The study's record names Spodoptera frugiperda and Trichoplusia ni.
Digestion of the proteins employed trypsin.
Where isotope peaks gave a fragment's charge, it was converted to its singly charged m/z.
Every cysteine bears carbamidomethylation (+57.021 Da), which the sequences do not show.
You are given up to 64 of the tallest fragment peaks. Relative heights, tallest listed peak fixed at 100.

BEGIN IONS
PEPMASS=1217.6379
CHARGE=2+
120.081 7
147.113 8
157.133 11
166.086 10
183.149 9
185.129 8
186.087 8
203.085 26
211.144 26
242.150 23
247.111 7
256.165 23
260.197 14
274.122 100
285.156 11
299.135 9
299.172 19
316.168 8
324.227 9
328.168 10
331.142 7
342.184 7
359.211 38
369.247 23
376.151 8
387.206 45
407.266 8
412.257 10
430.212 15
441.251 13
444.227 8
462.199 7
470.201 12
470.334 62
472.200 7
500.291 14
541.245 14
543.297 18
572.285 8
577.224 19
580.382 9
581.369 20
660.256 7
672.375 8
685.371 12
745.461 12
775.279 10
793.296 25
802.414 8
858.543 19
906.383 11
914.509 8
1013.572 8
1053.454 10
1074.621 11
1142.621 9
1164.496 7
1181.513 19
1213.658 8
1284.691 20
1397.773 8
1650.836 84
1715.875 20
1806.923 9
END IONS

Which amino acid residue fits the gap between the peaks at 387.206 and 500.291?
Delta = 113.085; match: leucine or isoleucine (L/I) (residue mass 113.084).

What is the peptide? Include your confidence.
MAAILQGVPSNYDTDLFQPLIK
Match confidence: 0.99

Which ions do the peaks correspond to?
120.081 imm F | 147.113 y1 | 157.133 internal AI-CO | 183.149 internal PL-CO | 185.129 internal AI | 186.087 internal QG | 203.085 b2 | 211.144 internal PL | 242.150 internal LQ | 256.165 internal AAI | 260.197 y2 | 274.122 b3 | 285.156 internal QGV | 299.135 internal PSN | 299.172 internal LQG | 324.227 internal PLI | 359.211 a4 | 369.247 internal AAIL | 387.206 b4 | 412.257 internal ILQG | 462.199 internal PSNY | 470.334 y4 | 500.291 b5 | 577.224 internal PSNYD | 581.369 y5-NH3 | 685.371 b7 | 745.461 y6 | 858.543 y7 | 1074.621 y9 | 1650.836 y14 | 1806.923 y16

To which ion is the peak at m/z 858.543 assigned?
The ion y7 gives the peak at m/z 858.543; it corresponds to the last 7 residues (LFQPLIK), charge 1+.

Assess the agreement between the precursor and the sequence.
The calculated m/z equals 1217.6380; accordingly, the error equals -0.1 ppm.

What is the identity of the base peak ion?
The peak at m/z 274.122 is the ion b3, which here means the first 3 residues (MAA), charge 1+.